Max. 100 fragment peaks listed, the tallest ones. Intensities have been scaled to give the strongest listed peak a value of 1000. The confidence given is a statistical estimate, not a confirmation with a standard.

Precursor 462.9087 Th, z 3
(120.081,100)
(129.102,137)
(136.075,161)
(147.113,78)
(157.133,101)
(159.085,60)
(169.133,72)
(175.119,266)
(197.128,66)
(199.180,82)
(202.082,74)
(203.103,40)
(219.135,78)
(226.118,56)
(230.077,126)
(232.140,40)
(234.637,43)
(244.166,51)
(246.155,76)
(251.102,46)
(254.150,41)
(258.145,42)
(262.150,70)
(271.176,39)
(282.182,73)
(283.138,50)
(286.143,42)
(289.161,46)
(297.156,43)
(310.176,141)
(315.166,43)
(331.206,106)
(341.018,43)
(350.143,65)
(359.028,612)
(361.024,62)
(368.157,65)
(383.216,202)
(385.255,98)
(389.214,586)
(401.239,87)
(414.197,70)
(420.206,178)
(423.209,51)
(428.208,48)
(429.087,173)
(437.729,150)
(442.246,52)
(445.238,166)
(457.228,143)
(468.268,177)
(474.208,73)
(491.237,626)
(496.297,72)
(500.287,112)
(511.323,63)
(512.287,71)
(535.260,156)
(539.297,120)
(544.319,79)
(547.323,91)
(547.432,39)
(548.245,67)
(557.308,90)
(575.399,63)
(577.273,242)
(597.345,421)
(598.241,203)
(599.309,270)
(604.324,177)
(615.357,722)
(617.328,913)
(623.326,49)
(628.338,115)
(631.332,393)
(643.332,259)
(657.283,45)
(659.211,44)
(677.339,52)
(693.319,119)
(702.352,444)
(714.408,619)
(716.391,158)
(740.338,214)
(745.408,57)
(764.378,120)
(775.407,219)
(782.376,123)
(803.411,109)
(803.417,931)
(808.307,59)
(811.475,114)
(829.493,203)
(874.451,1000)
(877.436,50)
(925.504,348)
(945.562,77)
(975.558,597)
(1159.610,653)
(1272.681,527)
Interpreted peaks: Y immonium at 136.075 | y1+ at 175.119 | a2+ at 202.082 | b2+ at 230.077 | y4++ at 234.637 | y3+ at 331.206 | y8++ at 437.729 | p-NH3+++ at 457.228 | y4+ at 468.268 | y5+ at 631.332 | y7+ at 803.417 | y8+ at 874.451 | y12+ at 1272.681
Match: NDVALATAYHGVR, 99%
PTMs: none; Formula: C60H95N19O19; Precursor mass error: -0.6 ppm; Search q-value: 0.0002; Order not fixed by the main ion series: V3-L5, T7-A8, G11-V12

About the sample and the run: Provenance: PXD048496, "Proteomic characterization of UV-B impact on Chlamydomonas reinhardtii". Sampled organism(s): Chlamydomonas reinhardtii. Experimental condition: material: cells, membrane-enriched pellet; treatment: UV-B; time: 16 h; medium: High Salt Medium. The digesting enzyme was trypsin. Instrument: Q Exactive HF.